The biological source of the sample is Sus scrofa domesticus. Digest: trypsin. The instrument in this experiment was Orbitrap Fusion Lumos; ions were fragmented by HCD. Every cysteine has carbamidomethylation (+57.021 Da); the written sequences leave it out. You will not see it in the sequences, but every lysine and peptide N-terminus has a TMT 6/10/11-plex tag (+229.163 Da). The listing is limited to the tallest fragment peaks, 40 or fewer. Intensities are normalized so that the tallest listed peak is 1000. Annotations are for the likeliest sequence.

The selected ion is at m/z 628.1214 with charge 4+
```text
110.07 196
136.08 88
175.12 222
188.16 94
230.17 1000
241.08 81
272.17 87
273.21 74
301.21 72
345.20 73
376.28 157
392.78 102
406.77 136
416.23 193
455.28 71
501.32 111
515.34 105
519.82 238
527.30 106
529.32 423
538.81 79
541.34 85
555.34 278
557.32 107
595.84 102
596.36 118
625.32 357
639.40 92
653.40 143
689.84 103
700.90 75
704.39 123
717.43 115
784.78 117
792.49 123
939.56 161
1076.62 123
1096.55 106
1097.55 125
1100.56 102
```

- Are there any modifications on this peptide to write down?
  The answer is no.

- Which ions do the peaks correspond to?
  y1 +R at 175.12; y2 +P at 272.17; y4 +YK at 792.49; y5 +F at 939.56; y6 +H at 1076.62; y6 2+ at 538.81; y9 2+ +PVQ at 700.90; b2 +PQ at 455.28; b3 2+ +K at 406.77; b5 2+ +PE at 519.82; b6 2+ +A at 555.34; b8 2+ +PV at 653.40; b9 2+ +Q at 717.43; immonium H at 110.07; immonium Y at 136.08; cleaved tag at 230.17

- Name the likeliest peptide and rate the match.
  PQKPEAPVQHFYKPR (99%)

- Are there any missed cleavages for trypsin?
  None present.